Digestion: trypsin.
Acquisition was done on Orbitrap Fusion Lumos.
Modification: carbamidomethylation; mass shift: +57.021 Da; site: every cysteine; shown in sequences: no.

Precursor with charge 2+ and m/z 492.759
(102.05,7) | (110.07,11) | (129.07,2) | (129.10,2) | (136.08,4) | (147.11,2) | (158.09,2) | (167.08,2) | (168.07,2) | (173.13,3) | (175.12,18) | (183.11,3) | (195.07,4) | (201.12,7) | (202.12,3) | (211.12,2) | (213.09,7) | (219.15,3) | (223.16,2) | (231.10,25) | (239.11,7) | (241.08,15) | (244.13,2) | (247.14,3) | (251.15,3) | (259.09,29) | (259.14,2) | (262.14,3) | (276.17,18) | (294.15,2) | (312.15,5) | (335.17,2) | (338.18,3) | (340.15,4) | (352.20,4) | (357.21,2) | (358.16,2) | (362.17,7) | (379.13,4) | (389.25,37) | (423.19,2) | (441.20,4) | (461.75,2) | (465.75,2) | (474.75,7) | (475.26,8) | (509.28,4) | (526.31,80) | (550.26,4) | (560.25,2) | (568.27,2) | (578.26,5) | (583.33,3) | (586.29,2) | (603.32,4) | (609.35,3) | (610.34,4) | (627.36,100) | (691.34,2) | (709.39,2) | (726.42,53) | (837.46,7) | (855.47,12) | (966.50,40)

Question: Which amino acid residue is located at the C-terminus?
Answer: Residue: arginine (R).

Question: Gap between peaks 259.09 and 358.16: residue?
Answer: Subtraction gives 99.07, which matches the residue mass of valine (V) (99.07).

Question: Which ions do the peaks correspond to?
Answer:
a1	102.05
imm(H)	110.07
y1-NH3	158.09
internal-VT-CO	173.13
y1	175.12
internal-VT-H2O	183.11
internal-VT	201.12
internal-TH-CO	211.12
internal-HL-CO	223.16
a2	231.10
internal-TH	239.11
b2-H2O	241.08
internal-HL	251.15
b2	259.09
y2-NH3	259.14
y2	276.17
internal-VTH	338.18
b3-H2O	340.15
internal-THL	352.20
b3	358.16
y3	389.25
b4-H2O	441.20
y4-NH3	509.28
y4	526.31
b5-H2O	578.26
y5-H2O	609.35
y5	627.36
b6-H2O	691.34
y6-NH3	709.39
y6	726.42
y7-H2O	837.46
y7	855.47

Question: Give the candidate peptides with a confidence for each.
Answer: EEVTHLTR (confidence 99%)

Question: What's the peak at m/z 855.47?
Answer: The peak at m/z 855.47 comes from y7, that is, the last 7 residues (EVTHLTR), charge 1+.